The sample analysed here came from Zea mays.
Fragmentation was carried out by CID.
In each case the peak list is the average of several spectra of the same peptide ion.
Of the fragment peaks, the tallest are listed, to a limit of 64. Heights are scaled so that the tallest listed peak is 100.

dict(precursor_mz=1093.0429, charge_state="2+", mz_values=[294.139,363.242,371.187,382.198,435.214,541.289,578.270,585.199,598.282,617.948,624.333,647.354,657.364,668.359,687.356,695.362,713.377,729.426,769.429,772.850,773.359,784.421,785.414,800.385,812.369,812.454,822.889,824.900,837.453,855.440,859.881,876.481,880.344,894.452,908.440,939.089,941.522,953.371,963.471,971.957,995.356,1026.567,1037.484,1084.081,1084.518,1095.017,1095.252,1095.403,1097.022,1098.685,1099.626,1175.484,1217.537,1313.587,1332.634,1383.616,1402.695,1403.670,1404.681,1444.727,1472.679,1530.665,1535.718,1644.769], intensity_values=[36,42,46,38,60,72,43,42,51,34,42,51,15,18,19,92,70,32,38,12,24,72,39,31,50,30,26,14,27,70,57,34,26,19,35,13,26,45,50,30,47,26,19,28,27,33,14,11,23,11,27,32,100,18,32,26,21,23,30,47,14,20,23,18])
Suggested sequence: IEAGVATAAALGAGGYAYHEHR
Assignment confidence: fairly confident, 90%
Modified residues: none; Explained intensity: 44%; Bond coverage: 10 of 21; Stretches of unproven order: I1-E2, A3-G4, V5-A6, T7-A8, G12-Y16, H19-R22
Annotation: 578.27: y4 | 812.37: y6 | 1217.54: y11 | 1472.68: y14 | 1644.77: y16 | 822.89: y16++ | 971.96: y20++ | 371.19: b4 | 541.29: b6 | 713.38: b8 | 784.42: b9 | 855.44: b10 | 1444.73: b17 | 1313.59: y12-NH3 | 1383.62: y13-H2O | 963.47: y20-NH3++ | 624.33: b7-H2O | 695.36: b8-H2O | 837.45: b10-H2O | 1084.52: precursor-NH3++ | 785.41: b9 isotope